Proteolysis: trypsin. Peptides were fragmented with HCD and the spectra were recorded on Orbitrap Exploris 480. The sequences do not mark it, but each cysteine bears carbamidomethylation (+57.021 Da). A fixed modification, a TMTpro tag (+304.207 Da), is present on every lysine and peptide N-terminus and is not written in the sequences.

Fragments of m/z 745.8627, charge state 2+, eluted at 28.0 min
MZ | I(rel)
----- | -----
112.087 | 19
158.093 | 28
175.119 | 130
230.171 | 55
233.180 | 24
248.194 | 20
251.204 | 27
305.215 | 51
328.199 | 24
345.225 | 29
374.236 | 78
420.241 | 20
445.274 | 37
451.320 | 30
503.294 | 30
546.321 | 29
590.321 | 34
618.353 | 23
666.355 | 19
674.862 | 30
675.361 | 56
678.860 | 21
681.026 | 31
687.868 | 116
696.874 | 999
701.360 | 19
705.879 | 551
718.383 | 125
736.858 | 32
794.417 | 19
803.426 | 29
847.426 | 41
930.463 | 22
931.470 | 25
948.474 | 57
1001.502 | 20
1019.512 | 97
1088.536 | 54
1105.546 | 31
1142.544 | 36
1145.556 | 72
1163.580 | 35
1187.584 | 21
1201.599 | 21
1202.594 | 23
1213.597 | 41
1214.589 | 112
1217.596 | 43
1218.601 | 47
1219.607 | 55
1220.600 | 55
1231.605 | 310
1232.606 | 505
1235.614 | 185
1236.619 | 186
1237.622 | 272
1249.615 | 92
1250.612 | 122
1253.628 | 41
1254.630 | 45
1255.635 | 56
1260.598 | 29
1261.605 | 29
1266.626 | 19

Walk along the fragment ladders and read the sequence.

The neutral mass calculated from the precursor m/z 745.8627 and charge 2+ is 1489.711 Da.

y series, read from the C-terminus, starting from water plus a proton (19.018):
y1 175.119: +156.101 = R
y3 345.225: +170.106 = perhaps A + V, or G + L/I (order unknown)
y5 503.294: +158.069 = perhaps A + S, or G + T (order unknown)
y6 590.321: +87.027 = S
y7 718.383: +128.062 = Q
y8 847.426: +129.043 = E
y9 948.474: +101.048 = T
y10 1019.512: +71.038 = A
Intact peptide (MH+) less the final y ion: 471.21 = S(+79.97) with the terminal +304.21

These steps get as far as S(ph)ATEQS[158.069][170.106]R, leaving the gaps open.

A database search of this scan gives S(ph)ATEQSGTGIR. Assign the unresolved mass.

The gap of 158.069 is GT, calculated 158.069.
The gap of 170.106 is GI, calculated 170.106.
Its calculated mass is 1489.710 Da, and the precursor gives 1489.711.

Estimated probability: 0.99
Assigned peaks:
  696.874 p-98(2+)
  175.119 y1
  718.383 y7
  1019.512 y10
  948.474 y9
  675.361 b4-98
  305.215 whole tag
  847.426 y8
  445.274 b2-98
  590.321 y6
  736.858 p-18(2+)
  1105.546 b9-98
  503.294 y5
  345.225 y3
  803.426 b5-98
  546.321 b3-98
  158.093 y1-17
  931.470 y9-18+i
  328.199 y3-17
  930.463 y9-18
  1001.502 y10-18
  112.087 imm(R-17)
  701.360 y7-17